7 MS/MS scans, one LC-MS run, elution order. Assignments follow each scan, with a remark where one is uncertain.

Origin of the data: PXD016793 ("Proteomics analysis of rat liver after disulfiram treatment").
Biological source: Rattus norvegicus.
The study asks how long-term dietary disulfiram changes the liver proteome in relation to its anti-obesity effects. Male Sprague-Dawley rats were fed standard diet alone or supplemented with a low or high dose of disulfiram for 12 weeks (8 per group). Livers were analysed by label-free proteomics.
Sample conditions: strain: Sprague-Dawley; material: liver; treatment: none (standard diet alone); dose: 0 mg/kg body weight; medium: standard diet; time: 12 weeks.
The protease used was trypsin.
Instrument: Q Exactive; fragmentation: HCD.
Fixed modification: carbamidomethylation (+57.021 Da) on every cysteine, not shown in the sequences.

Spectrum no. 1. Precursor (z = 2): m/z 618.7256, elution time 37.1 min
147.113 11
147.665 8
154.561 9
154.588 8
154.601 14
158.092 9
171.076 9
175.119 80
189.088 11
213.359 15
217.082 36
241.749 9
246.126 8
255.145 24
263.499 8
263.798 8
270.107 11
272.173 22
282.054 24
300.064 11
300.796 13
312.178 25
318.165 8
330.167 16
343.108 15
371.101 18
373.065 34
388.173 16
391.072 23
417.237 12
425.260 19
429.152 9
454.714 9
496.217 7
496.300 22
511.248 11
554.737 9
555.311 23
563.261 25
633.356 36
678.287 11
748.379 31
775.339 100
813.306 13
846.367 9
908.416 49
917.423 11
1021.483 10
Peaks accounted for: -
Peptide call: unassigned
Several fragments fit a peptide of similar m/z: TDLCDHALHR, charge 2, m/z 619.29; its peaks: y_1 at 175.119; b_2 at 217.082; y_2 at 312.178; b_3 at 330.167; y_3 at 425.260; y_4 at 496.300; y_5 at 633.356; y_7 at 908.416

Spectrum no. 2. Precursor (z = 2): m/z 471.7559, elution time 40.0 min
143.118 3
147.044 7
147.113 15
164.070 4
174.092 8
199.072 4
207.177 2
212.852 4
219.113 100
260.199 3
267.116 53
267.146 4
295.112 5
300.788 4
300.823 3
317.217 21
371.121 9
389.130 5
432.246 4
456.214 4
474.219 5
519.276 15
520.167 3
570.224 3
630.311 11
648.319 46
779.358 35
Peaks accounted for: -
Peptide call: not identified
Several fragments fit a peptide of similar m/z: YMESDGIK, charge 2, m/z 471.72; its peaks: y_1 at 147.113; y_2 at 260.199; b_2 at 295.112; y_3 at 317.217; y_4 at 432.246; y_5 at 519.276; y_6 at 648.319; y_7 at 779.358

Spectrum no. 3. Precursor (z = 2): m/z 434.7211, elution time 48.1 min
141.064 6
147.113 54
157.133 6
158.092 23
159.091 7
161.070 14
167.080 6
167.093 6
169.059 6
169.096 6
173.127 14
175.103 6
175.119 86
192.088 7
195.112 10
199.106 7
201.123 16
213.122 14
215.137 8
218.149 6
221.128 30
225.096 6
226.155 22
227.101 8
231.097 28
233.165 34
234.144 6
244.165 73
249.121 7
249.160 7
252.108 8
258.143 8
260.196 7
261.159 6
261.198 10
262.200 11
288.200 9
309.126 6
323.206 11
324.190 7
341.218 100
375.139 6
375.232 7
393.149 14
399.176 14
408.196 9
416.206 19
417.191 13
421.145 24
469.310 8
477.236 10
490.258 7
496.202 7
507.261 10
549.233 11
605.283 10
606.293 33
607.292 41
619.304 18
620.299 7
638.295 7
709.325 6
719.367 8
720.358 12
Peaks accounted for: -
Peptide call: no reliable match

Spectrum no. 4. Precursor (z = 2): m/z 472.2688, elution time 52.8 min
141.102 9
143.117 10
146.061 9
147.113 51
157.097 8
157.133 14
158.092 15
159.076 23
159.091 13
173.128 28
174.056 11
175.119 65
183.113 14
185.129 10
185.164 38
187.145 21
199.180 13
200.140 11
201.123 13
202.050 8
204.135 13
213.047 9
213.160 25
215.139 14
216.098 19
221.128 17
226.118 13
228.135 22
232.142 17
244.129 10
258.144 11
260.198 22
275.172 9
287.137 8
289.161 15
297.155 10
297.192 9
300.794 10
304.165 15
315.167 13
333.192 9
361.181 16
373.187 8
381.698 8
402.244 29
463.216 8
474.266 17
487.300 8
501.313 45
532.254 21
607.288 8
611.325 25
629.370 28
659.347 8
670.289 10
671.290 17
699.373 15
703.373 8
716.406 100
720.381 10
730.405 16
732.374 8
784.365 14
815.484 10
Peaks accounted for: y_1-NH3 at 158.092; y_1 at 175.119; a_3 at 200.140; int GVS-H2O at 226.118; b_3 at 228.135; int GVS at 244.129; y_2 at 289.161; b_4-H2O at 297.155; b_4 at 315.167; y_3 at 402.244; y_4 at 501.313; y_5 at 629.370; y_6-NH3 at 699.373; y_6 at 716.406; y_7 at 815.484
Peptide call: AGVSQVLNR - strong, 95%
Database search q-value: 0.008
From protein: DNA-directed RNA polymerase subunit beta (Polr2b, A6JCV0)

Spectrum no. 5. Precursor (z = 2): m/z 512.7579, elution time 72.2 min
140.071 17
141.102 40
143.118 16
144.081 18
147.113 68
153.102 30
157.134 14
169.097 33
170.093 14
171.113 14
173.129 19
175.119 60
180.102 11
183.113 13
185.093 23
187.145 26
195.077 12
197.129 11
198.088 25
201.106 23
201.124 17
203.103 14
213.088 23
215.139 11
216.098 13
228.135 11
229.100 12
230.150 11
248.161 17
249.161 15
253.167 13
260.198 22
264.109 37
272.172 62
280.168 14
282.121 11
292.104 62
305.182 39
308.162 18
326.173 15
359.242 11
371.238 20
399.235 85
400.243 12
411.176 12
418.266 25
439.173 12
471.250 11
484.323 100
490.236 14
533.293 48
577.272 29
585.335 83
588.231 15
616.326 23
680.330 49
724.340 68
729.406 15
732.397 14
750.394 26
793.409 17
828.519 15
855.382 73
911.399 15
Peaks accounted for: -
Peptide call: unassigned
Several fragments fit a peptide of similar m/z: ETLM(ox)DLGTK, charge 2, m/z 512.26; its peaks: y_1 at 147.113; y_2 at 248.161; y_3 at 305.182; y_4 at 418.266; y_5 at 533.293; y_6 at 680.330; y_7 at 793.409

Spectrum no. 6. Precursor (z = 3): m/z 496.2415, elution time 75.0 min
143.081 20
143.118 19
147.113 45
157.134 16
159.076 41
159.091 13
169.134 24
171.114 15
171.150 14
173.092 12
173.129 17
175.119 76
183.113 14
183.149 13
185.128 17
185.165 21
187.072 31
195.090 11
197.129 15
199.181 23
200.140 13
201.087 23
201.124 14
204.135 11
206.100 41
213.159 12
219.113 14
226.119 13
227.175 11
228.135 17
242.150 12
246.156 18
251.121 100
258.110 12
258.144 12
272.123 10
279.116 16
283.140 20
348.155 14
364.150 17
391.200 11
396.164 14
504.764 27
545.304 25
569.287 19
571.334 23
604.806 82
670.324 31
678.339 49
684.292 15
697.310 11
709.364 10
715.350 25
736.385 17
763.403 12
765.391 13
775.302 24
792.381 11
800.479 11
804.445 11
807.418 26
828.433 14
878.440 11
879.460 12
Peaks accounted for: y_1 at 175.119; a_2 at 251.121; b_2 at 279.116; int FAE at 348.155; int AEY at 364.150; y_8++ at 504.764; y_9++ at 569.287; y_10++ at 604.806; y_11++ at 678.339; y_6-NH3 at 715.350; y_7-NH3 at 828.433
Peptide call: MFAEYLASENRR - strong, 90%
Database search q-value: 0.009

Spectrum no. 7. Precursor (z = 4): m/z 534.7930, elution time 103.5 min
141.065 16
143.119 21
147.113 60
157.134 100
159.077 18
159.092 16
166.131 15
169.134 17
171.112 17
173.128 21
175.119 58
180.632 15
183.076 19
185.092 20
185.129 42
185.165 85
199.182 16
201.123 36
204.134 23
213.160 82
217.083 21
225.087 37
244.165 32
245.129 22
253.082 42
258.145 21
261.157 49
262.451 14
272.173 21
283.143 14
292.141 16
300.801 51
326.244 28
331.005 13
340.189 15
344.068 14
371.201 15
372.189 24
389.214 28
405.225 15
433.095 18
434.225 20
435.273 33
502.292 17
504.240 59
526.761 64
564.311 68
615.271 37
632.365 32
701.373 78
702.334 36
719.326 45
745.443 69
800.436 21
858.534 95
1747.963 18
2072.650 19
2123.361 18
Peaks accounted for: -
Peptide call: not identified